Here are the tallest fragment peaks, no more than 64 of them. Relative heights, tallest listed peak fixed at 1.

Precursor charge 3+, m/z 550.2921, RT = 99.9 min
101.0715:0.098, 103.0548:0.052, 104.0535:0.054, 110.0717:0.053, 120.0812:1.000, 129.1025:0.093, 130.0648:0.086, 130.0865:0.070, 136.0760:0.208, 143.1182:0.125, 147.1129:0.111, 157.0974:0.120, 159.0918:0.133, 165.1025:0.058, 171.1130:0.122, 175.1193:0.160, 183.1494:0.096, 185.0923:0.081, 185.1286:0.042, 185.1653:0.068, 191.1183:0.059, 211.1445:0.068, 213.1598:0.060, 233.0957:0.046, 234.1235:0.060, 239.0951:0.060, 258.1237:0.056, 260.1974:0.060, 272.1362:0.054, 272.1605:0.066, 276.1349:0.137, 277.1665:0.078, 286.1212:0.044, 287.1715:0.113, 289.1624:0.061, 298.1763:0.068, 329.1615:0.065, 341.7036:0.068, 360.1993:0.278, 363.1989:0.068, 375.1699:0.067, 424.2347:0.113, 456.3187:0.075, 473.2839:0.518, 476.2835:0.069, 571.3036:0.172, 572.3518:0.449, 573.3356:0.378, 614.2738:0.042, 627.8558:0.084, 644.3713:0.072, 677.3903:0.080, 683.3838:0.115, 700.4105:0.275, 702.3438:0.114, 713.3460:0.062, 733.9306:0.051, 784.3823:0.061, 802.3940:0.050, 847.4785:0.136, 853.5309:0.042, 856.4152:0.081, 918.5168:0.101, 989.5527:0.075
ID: VATMAWAAFQVLANR, probability 99%
Formula: C75H117N21O19S | Calculated mass: 1647.8555 Da | Mass error: -0.6 ppm | Intensity explained: 59% | Cleavages seen: 11 of 14 | Protein: Probable E3 ubiquitin-protein ligase HECTD4 (HECTD4, Q9Y4D8) | Protein positions: 1319-1333 | Taxon: Homo sapiens
Ions assigned:
ion	m/z
immonium Q	101.0715
immonium M	104.0535
immonium F	120.0812
a(2)	143.1182
immonium W	159.0918
b(2)	171.1130
y(1)	175.1193
int. LA	185.1286
int. VL-CO	185.1653
int. VL	213.1598
int. TM	233.0957
int. AW	258.1237
y(2)-NH3	272.1362
b(3)	272.1605
int. FQ	276.1349
y(2)	289.1624
int. AWA	329.1615
y(3)	360.1993
int. ATMA	375.1699
y(4)	473.2839
y(5)	572.3518
y(6)-NH3	683.3838
y(6)	700.4105
b(7)-H2O	713.3460
b(8)-H2O	784.3823
b(8)	802.3940
y(7)	847.4785
y(8)	918.5168
y(9)	989.5527

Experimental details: Organism: Homo sapiens. The study tests whether extracting human tissue proteins with Triton X-100/TBS buffer, enriching low-abundance proteins with ProteoMiner and fractionating peptides helps find 'missing proteins' not yet confirmed by mass spectrometry. Bladder, colon, kidney and liver tissues were each analysed as many peptide fractions. Candidates were then checked by PRM. Conditions of this sample: material: kidney tissue; method: LC-MS/MS, Q Exactive HF. Digestion: trypsin. MS2 fragmentation method: HCD.